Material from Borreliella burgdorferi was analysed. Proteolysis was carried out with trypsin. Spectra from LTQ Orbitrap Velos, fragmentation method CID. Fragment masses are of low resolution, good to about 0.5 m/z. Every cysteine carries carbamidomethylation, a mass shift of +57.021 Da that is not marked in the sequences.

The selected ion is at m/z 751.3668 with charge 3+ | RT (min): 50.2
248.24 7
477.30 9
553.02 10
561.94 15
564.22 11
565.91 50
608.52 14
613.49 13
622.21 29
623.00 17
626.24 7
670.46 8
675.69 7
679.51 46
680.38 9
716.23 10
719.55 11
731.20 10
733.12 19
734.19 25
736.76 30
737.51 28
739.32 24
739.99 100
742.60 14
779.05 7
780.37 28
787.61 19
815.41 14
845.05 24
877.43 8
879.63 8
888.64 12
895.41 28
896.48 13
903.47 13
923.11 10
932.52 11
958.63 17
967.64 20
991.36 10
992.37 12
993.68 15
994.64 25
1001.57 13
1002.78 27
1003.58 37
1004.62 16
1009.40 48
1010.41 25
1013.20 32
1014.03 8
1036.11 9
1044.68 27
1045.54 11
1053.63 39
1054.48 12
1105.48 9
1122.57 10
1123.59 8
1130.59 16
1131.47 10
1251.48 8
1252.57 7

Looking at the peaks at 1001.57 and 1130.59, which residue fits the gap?
For a gap of 129.02, the match is glutamate (E), with residue mass 129.04.

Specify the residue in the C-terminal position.
Lysine, K.

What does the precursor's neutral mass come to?
2251.079 Da, from (m/z − 1.00728) × 3.

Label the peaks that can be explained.
y2+ at 248.24 | y5+ at 477.30 | y6+ at 564.22 | y8+ at 780.37 | y9+ at 895.41 | y10+ at 1009.40 | y11+ at 1122.57 | y11++ at 561.94 | y12+ at 1251.48 | y12++ at 626.24 | y14++ at 719.55 | y20++ at 1013.20 | b7+ at 716.23 | b8+ at 815.41 | b10+ at 1001.57 | b11+ at 1130.59 | b11++ at 565.91 | b12++ at 622.21 | b13++ at 679.51 | b14++ at 736.76 | b15++ at 787.61 | b16++ at 845.05 | b17++ at 888.64 | b19++ at 967.64 | b21++ at 1053.63 | y9-H2O+ at 877.43 | y11-NH3+ at 1105.48 | b12-H2O++ at 613.49 | b13-H2O++ at 670.46 | b17-H2O++ at 879.63 | b18-H2O++ at 923.11 | b19-H2O++ at 958.63 | b21-H2O++ at 1044.68 | y9+ iso1 at 896.48 | y10+ iso1 at 1010.41 | y11+ iso1 at 1123.59 | b11+ iso1 at 1131.47 | y12+ iso1 at 1252.57

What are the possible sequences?
NISKSGEVSVELNDTDSSAATK
Confidence: 99%

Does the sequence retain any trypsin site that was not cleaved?
1, namely after K4.